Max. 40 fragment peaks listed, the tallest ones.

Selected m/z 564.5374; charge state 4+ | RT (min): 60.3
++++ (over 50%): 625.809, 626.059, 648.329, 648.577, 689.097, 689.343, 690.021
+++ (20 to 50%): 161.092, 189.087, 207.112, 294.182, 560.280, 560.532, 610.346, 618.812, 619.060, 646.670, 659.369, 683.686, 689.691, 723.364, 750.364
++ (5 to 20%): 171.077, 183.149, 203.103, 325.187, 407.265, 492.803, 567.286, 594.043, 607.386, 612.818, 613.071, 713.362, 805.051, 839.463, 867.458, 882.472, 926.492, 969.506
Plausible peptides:
* STESSSGPKREEIMESILFK - very likely
Mods: none | Monoisotopic mass: 2254.1151 Da | Mass error: +2.4 ppm | Matched intensity: 30% | Measured neutral mass: 2254.120 Da | Order not shown by the fragments: S6-I13, M14-E15, S16-I17, F19-K20
Fragment assignments: y2 = 294.182; y3 = 407.265; y5 = 607.386; y7 = 867.458; y15^2+ = 882.472; y17^2+ = 969.506; y17^3+ = 646.670; y18^3+ = 689.691; y19^3+ = 723.364; b2 = 189.087; b2-H2O = 171.077; a2 = 161.092; p-NH3^4+ = 560.280; p-NH3^4+ iso1 = 560.532; y18^3+ iso1 = 690.021

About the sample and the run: The material is from Homo sapiens. The protease used was trypsin. Fragmentation was carried out by HCD.